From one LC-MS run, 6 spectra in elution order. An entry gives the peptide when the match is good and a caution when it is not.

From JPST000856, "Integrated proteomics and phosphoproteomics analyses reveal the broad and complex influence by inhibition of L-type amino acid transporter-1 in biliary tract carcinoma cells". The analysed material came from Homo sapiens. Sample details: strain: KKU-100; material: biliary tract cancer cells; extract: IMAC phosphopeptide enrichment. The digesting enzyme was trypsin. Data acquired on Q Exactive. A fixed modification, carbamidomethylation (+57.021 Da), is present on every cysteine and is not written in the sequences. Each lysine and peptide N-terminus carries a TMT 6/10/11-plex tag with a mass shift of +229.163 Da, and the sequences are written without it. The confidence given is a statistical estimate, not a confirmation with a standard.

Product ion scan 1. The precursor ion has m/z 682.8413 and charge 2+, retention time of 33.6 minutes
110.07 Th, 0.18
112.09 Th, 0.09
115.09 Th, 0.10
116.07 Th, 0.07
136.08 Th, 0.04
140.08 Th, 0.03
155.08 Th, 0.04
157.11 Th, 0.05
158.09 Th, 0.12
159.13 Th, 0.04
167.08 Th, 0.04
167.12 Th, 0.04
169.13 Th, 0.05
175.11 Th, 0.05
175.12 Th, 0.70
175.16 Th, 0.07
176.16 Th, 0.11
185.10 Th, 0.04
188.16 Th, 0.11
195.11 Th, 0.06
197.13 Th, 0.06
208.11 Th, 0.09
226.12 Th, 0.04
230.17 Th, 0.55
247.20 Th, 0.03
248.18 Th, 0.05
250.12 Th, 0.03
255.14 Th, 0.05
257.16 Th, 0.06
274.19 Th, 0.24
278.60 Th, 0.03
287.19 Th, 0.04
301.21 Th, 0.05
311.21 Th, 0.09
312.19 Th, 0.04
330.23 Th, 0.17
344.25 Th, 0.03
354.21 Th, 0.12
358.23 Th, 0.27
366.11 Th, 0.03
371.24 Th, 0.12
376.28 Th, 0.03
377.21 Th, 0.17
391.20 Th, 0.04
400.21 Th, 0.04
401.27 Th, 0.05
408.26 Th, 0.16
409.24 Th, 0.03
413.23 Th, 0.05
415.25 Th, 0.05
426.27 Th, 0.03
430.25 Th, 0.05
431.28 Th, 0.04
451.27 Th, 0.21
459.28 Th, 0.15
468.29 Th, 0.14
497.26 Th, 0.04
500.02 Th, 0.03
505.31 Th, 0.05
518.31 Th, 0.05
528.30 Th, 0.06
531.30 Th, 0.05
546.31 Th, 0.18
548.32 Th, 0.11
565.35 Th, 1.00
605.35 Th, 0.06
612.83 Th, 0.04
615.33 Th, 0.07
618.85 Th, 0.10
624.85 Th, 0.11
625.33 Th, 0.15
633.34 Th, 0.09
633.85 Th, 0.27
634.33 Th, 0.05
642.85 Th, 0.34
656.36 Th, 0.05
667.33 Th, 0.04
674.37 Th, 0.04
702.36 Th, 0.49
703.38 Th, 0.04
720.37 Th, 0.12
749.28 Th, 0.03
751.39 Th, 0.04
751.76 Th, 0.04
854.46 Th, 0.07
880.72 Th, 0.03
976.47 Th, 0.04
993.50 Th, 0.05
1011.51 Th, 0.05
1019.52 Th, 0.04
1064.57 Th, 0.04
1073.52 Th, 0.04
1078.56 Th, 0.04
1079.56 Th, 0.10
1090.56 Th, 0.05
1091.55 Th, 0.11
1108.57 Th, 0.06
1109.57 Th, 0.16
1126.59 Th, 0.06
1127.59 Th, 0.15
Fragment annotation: y1 at 175.12; y2 at 274.19; y3 at 371.24; y4 at 468.29; y5 at 565.35; b1 at 358.23; b2 at 459.28; b3 at 546.31; b4 at 633.34; y1-H2O at 157.11; y1-NH3 at 158.09; y2-NH3 at 257.16; y3-NH3 at 354.21; y4-NH3 at 451.27; y5-NH3 at 548.32; b3-H2O at 528.30; b4-H2O at 615.33; b5-H3PO4 at 702.36; a1 at 330.23; a2 at 431.28; a3 at 518.31; a4 at 605.35; prec-H3PO4^2 at 633.85; int PP-CO at 167.12; int PV-CO at 169.13; int PP at 195.11; int PV at 197.13; immonium R-NH3 at 112.09; intact tag at 230.17
First choice: QTSSS(+79.97)PPPVR, probability 95%
Precursor error: -1.4 ppm
Explained intensity: 54%
Organism: Homo sapiens
Peptide ends: one end was not made by the enzyme

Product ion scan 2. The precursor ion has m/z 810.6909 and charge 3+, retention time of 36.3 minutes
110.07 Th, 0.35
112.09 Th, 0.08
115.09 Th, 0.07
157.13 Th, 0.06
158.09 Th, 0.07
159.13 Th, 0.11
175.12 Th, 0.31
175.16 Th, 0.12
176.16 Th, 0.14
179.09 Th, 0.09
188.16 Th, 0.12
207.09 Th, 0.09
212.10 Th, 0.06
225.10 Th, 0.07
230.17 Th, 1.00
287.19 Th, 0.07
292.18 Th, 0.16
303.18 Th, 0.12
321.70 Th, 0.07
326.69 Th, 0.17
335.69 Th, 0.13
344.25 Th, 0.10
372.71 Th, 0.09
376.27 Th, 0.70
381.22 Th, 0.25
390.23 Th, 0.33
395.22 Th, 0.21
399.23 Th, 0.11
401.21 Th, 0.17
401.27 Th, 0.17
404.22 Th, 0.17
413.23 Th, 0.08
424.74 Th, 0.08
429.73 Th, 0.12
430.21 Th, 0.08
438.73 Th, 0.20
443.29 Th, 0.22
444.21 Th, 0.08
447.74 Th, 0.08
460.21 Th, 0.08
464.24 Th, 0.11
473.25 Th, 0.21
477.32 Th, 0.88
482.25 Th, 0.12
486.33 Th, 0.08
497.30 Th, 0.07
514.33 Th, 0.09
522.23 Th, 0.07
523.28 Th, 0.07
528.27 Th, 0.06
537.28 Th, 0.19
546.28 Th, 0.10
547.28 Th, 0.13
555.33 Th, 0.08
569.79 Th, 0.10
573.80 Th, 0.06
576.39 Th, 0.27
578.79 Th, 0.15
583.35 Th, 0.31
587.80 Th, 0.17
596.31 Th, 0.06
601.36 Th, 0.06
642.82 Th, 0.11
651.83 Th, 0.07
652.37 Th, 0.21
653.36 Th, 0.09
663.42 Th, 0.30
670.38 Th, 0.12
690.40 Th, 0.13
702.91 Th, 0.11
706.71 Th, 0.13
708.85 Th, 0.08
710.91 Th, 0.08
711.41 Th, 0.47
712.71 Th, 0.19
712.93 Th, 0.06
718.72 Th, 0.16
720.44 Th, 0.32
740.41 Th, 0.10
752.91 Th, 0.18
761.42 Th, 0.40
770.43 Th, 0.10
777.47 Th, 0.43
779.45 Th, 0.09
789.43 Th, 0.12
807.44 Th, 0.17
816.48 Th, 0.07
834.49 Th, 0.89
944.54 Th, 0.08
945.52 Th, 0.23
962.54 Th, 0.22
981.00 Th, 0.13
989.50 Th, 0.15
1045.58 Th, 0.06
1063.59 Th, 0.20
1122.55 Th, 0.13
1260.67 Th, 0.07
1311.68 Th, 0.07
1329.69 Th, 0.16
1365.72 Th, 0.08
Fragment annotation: y1 at 376.27; y2 at 477.32; y3 at 576.39; y4 at 663.42; y5 at 720.44; y6 at 777.47; y7 at 834.49; y8 at 962.54; y9 at 1063.59; b1 at 287.19; b2 at 443.29; b3 at 514.33; y7-H2O at 816.48; y8-H2O at 944.54; y8-NH3 at 945.52; y9-H2O at 1045.58; y11-H3PO4 at 1260.67; b3-NH3 at 497.30; b4-H3PO4 at 583.35; b4-H3PO4^2 at 292.18; b5-H3PO4 at 670.38; b5-H3PO4^2 at 335.69; b6-H3PO4 at 807.44; b6-H3PO4^2 at 404.22; b6-H2O^2 at 444.21; a3 at 486.33; immonium H at 110.07; immonium R-NH3 at 112.09; intact tag at 230.17
First choice: GRAS(+79.97)SHS(+79.97)S(+79.97)QTQGGGSVTK, probability 25% / GRASS(+79.97)HS(+79.97)S(+79.97)QTQGGGSVTK, probability 20% / GRASS(+79.97)HSS(+79.97)QT(+79.97)QGGGSVTK, probability 15% / GRAS(+79.97)SHSS(+79.97)QT(+79.97)QGGGSVTK, probability 15%
Too few site-determining ions to place the modification firmly.

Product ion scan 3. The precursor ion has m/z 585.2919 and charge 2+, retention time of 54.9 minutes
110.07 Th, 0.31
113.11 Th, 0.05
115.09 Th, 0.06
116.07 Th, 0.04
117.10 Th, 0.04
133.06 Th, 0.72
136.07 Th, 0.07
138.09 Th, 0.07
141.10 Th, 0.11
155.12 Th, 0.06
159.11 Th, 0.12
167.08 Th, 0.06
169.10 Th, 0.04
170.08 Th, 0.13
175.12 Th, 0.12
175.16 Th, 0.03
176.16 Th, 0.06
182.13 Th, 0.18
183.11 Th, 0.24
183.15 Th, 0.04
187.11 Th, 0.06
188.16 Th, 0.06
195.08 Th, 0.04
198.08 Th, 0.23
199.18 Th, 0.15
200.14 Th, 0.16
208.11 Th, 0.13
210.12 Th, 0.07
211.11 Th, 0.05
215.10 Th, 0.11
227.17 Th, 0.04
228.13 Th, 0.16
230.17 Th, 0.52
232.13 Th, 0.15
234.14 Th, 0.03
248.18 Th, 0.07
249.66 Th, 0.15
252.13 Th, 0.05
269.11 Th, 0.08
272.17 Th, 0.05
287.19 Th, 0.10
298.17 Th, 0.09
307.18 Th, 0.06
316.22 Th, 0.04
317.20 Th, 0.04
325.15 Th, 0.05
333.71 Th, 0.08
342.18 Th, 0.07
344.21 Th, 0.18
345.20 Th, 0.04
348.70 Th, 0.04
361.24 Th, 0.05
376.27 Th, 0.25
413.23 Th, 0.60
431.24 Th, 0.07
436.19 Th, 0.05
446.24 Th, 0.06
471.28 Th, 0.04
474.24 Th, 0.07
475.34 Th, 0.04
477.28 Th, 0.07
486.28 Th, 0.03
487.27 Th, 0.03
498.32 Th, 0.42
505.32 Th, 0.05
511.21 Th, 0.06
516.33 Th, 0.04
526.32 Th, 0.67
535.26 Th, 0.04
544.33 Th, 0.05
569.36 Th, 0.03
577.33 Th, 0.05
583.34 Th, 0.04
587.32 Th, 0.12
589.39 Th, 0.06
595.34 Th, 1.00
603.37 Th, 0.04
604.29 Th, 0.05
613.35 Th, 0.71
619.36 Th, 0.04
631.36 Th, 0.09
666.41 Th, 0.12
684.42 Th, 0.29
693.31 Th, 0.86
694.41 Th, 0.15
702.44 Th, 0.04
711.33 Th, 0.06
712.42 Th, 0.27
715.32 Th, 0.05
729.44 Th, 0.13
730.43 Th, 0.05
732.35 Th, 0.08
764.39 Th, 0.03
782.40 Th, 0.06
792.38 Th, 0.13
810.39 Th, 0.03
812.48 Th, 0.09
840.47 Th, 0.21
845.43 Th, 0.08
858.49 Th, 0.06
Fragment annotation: y1 at 133.06; y2 at 232.13; b1 at 287.19; b2 at 344.21; b3 at 511.21; b5 at 711.33; b6 at 810.39; y2-NH3 at 215.10; y3-H2O at 342.18; b3-H3PO4 at 413.23; b4-H3PO4 at 526.32; b5-H3PO4 at 613.35; b5-H2O at 693.31; b6-H3PO4 at 712.42; b6-H2O at 792.38; b7-H3PO4 at 840.47; a2 at 316.22; a6 at 782.40; intact tag at 230.17
First choice: GGS(+79.97)ISVQVN, probability 98%
Precursor error: +0.0 ppm
Explained intensity: 41%
Organism: Homo sapiens
Peptide ends: one end was not made by the enzyme

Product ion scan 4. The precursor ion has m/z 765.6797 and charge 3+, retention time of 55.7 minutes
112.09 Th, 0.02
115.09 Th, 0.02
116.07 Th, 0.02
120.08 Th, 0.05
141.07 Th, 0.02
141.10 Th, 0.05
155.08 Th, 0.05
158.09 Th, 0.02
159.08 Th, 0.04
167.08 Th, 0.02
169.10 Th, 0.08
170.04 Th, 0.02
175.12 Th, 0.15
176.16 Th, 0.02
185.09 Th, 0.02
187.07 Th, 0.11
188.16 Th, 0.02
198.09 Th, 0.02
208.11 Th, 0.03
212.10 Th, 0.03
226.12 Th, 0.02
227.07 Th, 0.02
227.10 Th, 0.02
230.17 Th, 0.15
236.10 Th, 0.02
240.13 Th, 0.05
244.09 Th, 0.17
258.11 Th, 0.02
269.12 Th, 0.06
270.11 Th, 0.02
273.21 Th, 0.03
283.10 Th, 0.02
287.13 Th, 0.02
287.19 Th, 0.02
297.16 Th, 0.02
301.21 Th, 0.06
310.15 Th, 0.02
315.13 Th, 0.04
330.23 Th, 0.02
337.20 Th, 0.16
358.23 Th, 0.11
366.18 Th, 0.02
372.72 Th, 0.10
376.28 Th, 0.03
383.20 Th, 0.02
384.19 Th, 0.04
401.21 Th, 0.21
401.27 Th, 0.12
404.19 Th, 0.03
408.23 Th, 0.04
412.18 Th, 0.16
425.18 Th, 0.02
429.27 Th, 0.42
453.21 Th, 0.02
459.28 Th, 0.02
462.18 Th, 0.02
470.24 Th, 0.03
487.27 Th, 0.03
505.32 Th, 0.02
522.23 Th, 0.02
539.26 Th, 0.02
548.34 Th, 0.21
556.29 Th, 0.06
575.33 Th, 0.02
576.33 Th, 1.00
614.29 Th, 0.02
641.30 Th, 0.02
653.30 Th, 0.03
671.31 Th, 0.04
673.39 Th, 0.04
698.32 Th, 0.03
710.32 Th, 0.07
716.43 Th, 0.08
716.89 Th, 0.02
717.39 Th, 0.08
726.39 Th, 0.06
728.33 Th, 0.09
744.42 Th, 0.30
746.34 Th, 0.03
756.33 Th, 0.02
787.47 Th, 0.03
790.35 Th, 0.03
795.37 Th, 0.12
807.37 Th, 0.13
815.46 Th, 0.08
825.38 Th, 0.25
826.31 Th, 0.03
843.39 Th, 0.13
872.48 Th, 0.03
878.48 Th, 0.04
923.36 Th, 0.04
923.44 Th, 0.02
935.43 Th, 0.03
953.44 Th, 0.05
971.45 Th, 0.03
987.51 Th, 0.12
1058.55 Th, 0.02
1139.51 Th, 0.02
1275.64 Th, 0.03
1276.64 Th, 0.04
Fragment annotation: y1 at 175.12; y3 at 401.21; y8 at 826.31; y9 at 923.36; y9^2 at 462.18; b1 at 301.21; b2 at 358.23; b3 at 429.27; b4 at 576.33; b5 at 673.39; b6 at 744.42; b7 at 815.46; b8 at 872.48; b9 at 987.51; b10 at 1058.55; y1-NH3 at 158.09; y2-NH3 at 287.13; y3-H2O at 383.20; y3-NH3 at 384.19; y4-H3PO4 at 470.24; y6-H3PO4 at 614.29; y7-H3PO4 at 671.31; y8-H3PO4 at 728.33; y9-H3PO4 at 825.38; y11-H3PO4 at 953.44; y13-H3PO4 at 1139.51; a1 at 273.21; a2 at 330.23; a3 at 401.27; a4 at 548.34; a6 at 716.43; a7 at 787.47; int PA-CO at 141.10; int PG at 155.08; int DA-CO at 159.08; int PA at 169.10; int DA at 187.07; int PGG at 212.10; int GAP at 226.12; int PE at 227.10; int PAA at 240.13; int AGD at 244.09; int AGE at 258.11; int PGGG at 269.12; int PAAG at 297.16; int AAGD at 315.13; int PAAGD at 412.18; immonium R-NH3 at 112.09; immonium F at 120.08; intact tag at 230.17
First choice: AGAFPAAGDAGEGAPGGGSS(+79.97)PER, probability 95%
Precursor error: +0.2 ppm
Explained intensity: 72%
Organism: Homo sapiens
Peptide ends: one end was not made by the enzyme

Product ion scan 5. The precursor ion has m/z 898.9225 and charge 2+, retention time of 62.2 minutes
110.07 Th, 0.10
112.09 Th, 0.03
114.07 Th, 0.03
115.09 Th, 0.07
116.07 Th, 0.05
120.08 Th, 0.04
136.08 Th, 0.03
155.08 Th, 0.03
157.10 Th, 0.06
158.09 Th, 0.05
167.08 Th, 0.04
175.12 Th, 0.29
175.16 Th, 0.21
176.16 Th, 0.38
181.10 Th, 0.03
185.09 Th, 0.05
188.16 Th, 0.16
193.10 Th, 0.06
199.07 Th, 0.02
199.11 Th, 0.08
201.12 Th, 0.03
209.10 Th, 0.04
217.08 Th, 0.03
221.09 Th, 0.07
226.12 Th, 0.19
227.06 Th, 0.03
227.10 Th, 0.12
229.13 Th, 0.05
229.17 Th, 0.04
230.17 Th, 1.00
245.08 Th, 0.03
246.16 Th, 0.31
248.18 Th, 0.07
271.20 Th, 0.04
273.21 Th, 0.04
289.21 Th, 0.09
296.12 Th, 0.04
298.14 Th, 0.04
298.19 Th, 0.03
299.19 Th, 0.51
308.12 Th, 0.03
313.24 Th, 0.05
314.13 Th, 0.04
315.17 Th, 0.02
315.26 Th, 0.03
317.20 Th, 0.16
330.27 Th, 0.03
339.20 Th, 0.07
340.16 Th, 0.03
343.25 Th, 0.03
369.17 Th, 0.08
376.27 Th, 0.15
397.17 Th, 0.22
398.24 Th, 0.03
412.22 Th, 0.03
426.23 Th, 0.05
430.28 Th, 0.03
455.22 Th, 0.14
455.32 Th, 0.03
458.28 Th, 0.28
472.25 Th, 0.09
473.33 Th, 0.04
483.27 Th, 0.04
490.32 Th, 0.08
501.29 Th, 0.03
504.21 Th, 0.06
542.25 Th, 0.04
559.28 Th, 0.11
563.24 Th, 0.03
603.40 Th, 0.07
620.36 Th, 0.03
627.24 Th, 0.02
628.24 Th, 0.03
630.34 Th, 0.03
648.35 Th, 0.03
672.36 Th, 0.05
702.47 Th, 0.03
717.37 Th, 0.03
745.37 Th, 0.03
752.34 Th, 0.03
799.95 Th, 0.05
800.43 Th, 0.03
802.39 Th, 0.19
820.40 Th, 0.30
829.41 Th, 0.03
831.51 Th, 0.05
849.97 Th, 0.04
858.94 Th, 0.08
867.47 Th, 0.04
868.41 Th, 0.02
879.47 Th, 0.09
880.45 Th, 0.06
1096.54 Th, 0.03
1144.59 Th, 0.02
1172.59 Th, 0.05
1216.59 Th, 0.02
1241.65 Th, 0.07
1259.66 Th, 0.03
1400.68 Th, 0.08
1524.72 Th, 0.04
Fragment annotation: y1 at 175.12; y2 at 246.16; y4 at 472.25; y5 at 559.28; y6 at 672.36; y7 at 800.43; y11 at 1216.59; y13 at 1400.68; b1 at 397.17; y1-NH3 at 158.09; y2-NH3 at 229.13; y4-NH3 at 455.22; y5-NH3 at 542.25; y8-H2O at 879.47; y8-NH3 at 880.45; b3-H3PO4 at 483.27; b3-H2O at 563.24; b4-H3PO4 at 630.34; b6-H3PO4 at 802.39; a1 at 369.17; int SPE-H2O at 296.12; int PEA at 298.14; int SPE at 314.13; int PQL at 339.20; int PQLS at 426.23; int PSFGD at 504.21; immonium R-NH3 at 112.09; immonium F at 120.08; intact tag at 230.17
First choice: S(+79.97)PSFGDPQLSPEAR, probability 99%
Precursor error: -2.2 ppm
Explained intensity: 40%
Organism: Homo sapiens

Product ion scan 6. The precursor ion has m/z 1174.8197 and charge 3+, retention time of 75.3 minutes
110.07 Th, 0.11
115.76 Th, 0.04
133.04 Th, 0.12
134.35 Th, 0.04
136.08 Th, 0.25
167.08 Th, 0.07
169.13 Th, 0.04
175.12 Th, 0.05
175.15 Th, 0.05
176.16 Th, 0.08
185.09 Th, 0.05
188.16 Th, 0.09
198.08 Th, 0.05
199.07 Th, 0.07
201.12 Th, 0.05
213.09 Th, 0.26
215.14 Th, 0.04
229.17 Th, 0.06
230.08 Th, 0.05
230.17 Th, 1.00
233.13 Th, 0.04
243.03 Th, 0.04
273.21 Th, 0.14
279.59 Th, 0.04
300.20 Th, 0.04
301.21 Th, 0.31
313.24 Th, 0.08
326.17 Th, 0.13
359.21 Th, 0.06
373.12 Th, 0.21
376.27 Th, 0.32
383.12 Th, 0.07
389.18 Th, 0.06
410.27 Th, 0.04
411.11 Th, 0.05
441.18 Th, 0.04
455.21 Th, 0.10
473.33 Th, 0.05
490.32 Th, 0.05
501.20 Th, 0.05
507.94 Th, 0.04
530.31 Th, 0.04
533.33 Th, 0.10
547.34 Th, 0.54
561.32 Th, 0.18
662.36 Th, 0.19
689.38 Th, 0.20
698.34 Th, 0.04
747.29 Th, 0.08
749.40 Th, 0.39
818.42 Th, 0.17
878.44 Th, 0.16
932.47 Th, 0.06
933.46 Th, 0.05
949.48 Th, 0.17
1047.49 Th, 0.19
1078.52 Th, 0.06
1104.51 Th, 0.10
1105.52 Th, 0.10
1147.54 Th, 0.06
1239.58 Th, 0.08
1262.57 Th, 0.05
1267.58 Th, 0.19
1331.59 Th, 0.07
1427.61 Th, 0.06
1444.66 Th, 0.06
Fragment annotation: y1 at 376.27; y2 at 490.32; y3 at 547.34; y4 at 662.36; y5 at 749.40; y6 at 878.44; y7 at 949.48; y8 at 1078.52; b1 at 301.21; b3 at 561.32; b4 at 689.38; b5 at 818.42; b6 at 932.47; b7 at 1047.49; b8 at 1104.51; b9 at 1267.58; b10 at 1427.61; y3-NH3 at 530.31; y9-H3PO4 at 1147.54; y10-H3PO4 at 1262.57; a1 at 273.21; a3 at 533.33; a9 at 1239.58; int PD-CO at 185.09; int PD at 213.09; int ND at 230.08; int PDL at 326.17; int CPD at 373.12; int PYQ at 389.18; int PDLE at 455.21; int PYQEND at 747.29; immonium C(cam) at 133.04; immonium Y at 136.08; intact tag at 230.17; b8+i at 1105.52
First choice: APYQENDGYCPDLELS(+79.97)DS(+79.97)EAESDGNK as its M+1 isotope, probability 99%
Explained intensity: 79%
Organism: Homo sapiens